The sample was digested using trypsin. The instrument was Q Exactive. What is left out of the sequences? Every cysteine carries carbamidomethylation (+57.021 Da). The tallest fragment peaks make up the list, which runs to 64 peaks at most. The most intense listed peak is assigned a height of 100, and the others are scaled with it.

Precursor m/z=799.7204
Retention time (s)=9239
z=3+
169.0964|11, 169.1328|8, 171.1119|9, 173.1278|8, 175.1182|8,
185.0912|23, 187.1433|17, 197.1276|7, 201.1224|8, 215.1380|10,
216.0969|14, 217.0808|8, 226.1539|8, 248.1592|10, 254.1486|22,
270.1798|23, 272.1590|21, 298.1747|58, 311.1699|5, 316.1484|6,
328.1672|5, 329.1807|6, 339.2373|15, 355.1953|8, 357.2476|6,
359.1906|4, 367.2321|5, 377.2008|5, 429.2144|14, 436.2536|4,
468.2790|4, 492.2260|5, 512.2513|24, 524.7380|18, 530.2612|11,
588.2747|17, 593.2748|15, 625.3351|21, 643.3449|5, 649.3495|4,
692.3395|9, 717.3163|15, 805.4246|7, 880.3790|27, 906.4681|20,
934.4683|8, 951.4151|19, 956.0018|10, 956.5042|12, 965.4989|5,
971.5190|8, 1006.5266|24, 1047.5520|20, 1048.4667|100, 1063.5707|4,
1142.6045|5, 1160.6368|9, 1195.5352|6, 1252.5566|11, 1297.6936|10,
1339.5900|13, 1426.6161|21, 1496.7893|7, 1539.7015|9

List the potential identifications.
[+42.0106]-AALMTLSQLSSGFPAYESYYR
Probability: 0.99
Lower-ranked matches: n/a

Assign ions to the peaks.
* 175.12 = y1 +R
* 588.27 = y4 +SYY
* 717.32 = y5 +E
* 880.38 = y6 +Y
* 951.42 = y7 +A
* 1048.47 = y8 +P
* 524.74 = y8++
* 1195.54 = y9 +F
* 1252.56 = y10 +G
* 1339.59 = y11 +S
* 1426.62 = y12 +S
* 1539.70 = y13 +L
* 185.09 = b2 +[+42.0106]-AA
* 298.17 = b3 +L
* 429.21 = b4 +M
* 530.26 = b5 +T
* 643.34 = b6 +L
* 971.52 = b9 +SQL
* 512.25 = b5-H2O
* 625.34 = b6-H2O
* 270.18 = a3
* 169.10 = internal PA
* 173.13 = internal LS-CO
* 187.14 = internal TL-CO
* 197.13 = internal TL-H2O
* 201.12 = internal LS
* 215.14 = internal TL
* 216.10 = internal SQ
* 217.08 = internal ES
* 311.17 = internal LSQ-H2O
* 329.18 = internal LSQ
Probably mixed in: LGTITVSEVAQHILELVTDETK (3+, m/z 799.44): b2 171.11, y2 248.16, b3 272.16, y3 377.20, y4 492.23, y5 593.27, y6 692.34, y7 805.42, y8 934.47, y9 1047.55, y10 1160.64, y11 1297.69, y13 1496.79